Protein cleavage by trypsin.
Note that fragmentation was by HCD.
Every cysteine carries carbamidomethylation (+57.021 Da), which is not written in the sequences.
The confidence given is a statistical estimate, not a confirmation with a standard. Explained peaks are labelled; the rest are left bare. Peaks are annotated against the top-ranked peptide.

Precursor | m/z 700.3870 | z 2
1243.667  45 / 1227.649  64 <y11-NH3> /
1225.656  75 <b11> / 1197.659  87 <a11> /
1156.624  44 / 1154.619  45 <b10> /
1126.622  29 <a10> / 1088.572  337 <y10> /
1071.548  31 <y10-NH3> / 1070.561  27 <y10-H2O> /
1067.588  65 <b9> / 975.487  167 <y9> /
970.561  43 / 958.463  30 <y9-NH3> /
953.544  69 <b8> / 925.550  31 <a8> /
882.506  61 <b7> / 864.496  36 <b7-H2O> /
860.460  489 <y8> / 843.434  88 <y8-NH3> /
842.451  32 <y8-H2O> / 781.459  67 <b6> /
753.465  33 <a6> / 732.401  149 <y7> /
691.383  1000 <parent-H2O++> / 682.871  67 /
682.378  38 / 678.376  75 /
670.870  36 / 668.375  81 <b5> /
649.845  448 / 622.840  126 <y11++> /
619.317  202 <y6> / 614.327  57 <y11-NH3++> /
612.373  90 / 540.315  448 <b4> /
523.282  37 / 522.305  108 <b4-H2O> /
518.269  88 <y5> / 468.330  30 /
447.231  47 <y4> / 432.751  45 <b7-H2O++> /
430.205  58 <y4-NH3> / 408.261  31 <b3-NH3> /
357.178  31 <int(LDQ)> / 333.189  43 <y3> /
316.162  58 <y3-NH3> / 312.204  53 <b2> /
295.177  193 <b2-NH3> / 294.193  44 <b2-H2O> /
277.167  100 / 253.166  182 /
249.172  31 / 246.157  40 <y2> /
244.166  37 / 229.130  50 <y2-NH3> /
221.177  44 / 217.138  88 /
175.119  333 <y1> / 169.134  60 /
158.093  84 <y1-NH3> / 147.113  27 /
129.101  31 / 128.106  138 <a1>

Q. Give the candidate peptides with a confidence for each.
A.
* (+42.01)-LRLDQLTANSAR: 0.99

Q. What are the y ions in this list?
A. y1, y2, y3, y4, y5, y6, y7, y8, y9, y10 and y11.